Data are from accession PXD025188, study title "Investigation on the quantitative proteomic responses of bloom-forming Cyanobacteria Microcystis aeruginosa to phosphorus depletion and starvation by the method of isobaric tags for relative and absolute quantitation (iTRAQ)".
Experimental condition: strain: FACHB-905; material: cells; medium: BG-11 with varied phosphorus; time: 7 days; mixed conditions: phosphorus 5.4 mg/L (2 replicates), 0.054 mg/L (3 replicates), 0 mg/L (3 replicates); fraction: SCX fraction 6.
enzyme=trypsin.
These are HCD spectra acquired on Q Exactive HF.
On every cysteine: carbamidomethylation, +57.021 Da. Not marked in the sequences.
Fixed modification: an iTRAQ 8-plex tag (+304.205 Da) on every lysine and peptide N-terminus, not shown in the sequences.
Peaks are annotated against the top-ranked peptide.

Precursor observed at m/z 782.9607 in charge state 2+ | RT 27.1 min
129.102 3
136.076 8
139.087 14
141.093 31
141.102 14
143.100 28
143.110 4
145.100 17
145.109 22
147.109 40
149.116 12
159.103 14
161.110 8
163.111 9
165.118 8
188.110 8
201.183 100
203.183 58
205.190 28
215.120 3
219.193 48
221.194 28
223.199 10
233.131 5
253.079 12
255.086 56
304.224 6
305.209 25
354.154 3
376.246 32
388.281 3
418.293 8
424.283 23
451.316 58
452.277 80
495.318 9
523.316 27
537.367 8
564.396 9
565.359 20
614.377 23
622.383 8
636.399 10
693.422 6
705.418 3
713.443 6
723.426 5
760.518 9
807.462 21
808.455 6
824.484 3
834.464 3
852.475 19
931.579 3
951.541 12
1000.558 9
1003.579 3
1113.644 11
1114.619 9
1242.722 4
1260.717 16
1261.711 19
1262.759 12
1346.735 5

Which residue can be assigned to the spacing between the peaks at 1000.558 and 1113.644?
Difference 113.086, in line with leucine or isoleucine (L/I) (residue mass 113.084).

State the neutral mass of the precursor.
By the relation M = (m/z − 1.00728) × 2, M is 1563.907 Da.

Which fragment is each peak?
452.277 -> b1; 451.316 -> y1; 305.209 -> intact tag; 424.283 -> a1; 614.377 -> y2; 565.359 -> b2; 852.475 -> b5; 951.541 -> b6; 1113.644 -> y7; 1000.558 -> y6; 1114.619 -> b7; 622.383 -> b3; 136.076 -> imm Y; 537.367 -> a2; 713.443 -> y3; 723.426 -> b4; 705.418 -> b4-H2O; 834.464 -> b5-H2O; 824.484 -> y4-H2O

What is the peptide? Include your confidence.
1. FIGTEVYK (very high)

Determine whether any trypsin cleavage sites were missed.
None were missed.

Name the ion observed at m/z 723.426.
The peak at m/z 723.426 is b4: the first 4 residues (FIGT), charge 1+.

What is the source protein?
D-3-phosphoglycerate dehydrogenase (serA, B0JX04), residues 132 to 139.